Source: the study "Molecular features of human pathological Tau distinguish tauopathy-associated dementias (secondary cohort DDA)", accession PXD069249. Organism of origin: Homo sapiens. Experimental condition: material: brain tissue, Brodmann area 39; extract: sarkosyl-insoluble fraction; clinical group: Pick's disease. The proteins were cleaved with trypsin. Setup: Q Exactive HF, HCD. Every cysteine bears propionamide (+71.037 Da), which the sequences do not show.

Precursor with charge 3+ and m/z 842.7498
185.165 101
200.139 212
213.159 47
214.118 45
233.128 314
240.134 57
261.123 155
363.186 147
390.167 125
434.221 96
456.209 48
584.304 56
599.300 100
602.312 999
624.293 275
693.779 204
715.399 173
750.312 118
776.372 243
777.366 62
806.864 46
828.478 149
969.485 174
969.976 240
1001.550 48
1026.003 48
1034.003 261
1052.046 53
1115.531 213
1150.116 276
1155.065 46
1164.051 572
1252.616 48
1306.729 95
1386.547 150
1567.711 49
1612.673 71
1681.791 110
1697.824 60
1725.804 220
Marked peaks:
200.14  b2+
233.13  int. PY-CO
240.13  int. PAA
261.12  int. PY
363.19  y3+
390.17  int. PYE
434.22  y4+
456.21  int. PAASE
584.30  y6-H2O+
602.31  y6+
715.40  y7+
776.37  y21+++
828.48  y8+
969.49  y18++
1034.00  y19++
1115.53  y20++
1155.07  y21-H2O++
1164.05  y21++
1252.62  y11+
1567.71  y14+
Top candidate: AKPYEGSILEADCDILIPAASEK plus a sodium ion in place of a proton (+21.982 Da), site not determined
P(correct): 90%
Source protein: Glutamate dehydrogenase 1, mitochondrial (GLUD1, P00367) | Protein positions: 364-386 | Taxon: Homo sapiens | Precursor neutral mass: 2525.228 Da